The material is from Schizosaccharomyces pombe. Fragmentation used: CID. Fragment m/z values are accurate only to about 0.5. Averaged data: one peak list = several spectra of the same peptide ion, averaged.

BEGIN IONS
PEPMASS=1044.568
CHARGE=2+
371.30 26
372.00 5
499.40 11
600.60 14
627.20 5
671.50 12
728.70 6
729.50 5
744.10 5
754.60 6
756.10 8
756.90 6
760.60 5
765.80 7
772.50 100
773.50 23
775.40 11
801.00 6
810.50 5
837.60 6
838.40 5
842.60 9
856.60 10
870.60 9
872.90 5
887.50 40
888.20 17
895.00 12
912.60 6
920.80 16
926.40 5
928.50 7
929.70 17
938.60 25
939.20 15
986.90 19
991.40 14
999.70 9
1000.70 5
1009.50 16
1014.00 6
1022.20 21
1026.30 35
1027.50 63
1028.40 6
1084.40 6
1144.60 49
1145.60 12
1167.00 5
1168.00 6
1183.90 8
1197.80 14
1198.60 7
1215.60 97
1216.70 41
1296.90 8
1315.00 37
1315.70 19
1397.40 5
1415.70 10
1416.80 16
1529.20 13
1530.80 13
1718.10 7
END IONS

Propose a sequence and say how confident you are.
VISSTANTVATGVDTATKPVR
Assignment confidence: 0.99
Also possible: nothing close

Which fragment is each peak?
371.30 = y3, 499.40 = y4, 600.60 = y5, 671.50 = y6, 754.60 = y7-H2O, 765.80 = y15++, 772.50 = y7, 773.50 = y7 isotope, 801.00 = y16++, 842.60 = y17-H2O++, 856.60 = b9-NH3, 870.60 = y8-NH3, 887.50 = y8, 895.00 = y18++, 926.40 = b10-H2O, 929.70 = y19-H2O++, 938.60 = y19++, 1027.50 = b11-H2O, 1028.40 = b11-H2O isotope, 1144.60 = y11, 1145.60 = y11 isotope, 1197.80 = y12-H2O, 1215.60 = y12, 1216.70 = y12 isotope, 1296.90 = y13-H2O, 1315.00 = y13, 1415.70 = y14, 1718.10 = b18